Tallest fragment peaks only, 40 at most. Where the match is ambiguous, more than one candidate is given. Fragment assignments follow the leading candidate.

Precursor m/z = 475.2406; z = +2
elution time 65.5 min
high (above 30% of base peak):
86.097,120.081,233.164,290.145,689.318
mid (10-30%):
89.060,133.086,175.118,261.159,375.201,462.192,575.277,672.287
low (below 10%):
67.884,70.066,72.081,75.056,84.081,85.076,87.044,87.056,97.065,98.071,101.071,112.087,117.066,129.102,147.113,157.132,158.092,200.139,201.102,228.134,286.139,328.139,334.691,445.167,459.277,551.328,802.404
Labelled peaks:
86.097	immonium L/I
87.056	immonium N
112.087	immonium R-NH3
120.081	immonium F
158.092	y1-NH3
175.118	y1
200.139	internal-IN-CO
228.134	internal-IN
233.164	a2
261.159	b2
286.139	internal-LGD
290.145	y2
375.201	b3
445.167	y4-NH3
462.192	y4
575.277	y5
672.287	y6-NH3
689.318	y6
802.404	y7
Candidates:
1. FINLGDDR (0.99)
Modified residues: none
Calculated monoisotopic mass: 948.4665 Da
Error: +0.2 ppm
Intensity explained: 86%
Protein: Guanine deaminase (CHLRE_03g145267v5, A0A2K3DVB1)
Measured neutral mass: 948.467 Da

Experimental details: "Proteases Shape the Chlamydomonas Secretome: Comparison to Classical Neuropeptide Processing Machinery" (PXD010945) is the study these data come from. In terms of species, the sample is from Chlamydomonas reinhardtii. Conditions of this sample: material: soluble secretome of mating gametes; extract: SDS-PAGE gel slice, tryptic digest. Enzyme used for proteolysis: trypsin. Instrument of acquisition: Orbitrap Fusion.